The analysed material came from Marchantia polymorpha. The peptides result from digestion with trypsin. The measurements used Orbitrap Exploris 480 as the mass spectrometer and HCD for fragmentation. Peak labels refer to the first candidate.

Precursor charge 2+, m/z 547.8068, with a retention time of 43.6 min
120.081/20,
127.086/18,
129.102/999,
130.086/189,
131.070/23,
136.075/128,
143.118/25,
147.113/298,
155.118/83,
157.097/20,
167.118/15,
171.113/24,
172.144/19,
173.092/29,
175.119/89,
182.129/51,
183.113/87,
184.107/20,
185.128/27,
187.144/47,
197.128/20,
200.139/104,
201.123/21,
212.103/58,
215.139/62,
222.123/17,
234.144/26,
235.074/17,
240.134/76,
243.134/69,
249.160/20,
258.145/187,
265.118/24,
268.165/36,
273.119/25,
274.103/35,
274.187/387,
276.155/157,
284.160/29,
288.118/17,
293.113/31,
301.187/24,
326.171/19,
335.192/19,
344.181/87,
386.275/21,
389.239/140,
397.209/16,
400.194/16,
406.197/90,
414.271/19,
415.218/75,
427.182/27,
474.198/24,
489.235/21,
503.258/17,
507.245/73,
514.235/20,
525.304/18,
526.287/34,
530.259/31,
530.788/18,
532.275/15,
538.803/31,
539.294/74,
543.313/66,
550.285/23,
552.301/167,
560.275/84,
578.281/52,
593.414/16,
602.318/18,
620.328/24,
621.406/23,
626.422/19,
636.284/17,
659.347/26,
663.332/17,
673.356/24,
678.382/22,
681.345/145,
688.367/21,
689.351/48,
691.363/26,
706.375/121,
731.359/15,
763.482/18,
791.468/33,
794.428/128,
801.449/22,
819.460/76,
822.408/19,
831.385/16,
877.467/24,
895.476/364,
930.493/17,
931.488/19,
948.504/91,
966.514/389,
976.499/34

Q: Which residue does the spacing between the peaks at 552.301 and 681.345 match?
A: The two peaks differ by 129.044; this matches glutamate (E), residue mass 129.043.

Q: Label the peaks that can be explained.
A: y1-H2O at 129.102, y1-NH3 at 130.086, Imm-Y at 136.075, y1 at 147.113, a2 at 172.144, internal AT at 173.092, b2-H2O at 182.129, b2-NH3 at 183.113, internal TL-CO at 187.144, internal TL-H2O at 197.128, b2 at 200.139, internal TL at 215.139, internal LE at 243.134, y2-H2O at 258.145, internal EY-CO at 265.118, y2 at 276.155, b3-NH3 at 284.160, internal EY at 293.113, b3 at 301.187, internal TLE-H2O at 326.171, internal TLE at 344.181, a4 at 386.275, y3 at 389.239, internal LEY at 406.197, b4 at 414.271, internal ATLE at 415.218, internal TLEY at 507.245, b5-H2O at 525.304, b5-NH3 at 526.287, precursor-H2O++ at 538.803, precursor-NH3++ at 539.294, b5 at 543.313, y4 at 552.301, y5-H2O at 663.332, a6 at 678.382, y5 at 681.345, b6-H2O at 688.367, b6-NH3 at 689.351, b6 at 706.375, a7 at 791.468, y6 at 794.428, b7-H2O at 801.449, b7 at 819.460, y7-H2O at 877.467, y7 at 895.476, b8-H2O at 930.493, b8-H2O 13C at 931.488, b8 at 948.504, y8 at 966.514

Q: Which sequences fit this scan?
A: KATLEYLEK (confident, 99%)

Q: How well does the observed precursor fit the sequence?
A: With a calculated m/z of 547.8082, the error comes to -2.6 ppm.

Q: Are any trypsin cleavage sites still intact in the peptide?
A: missed=1; after K1.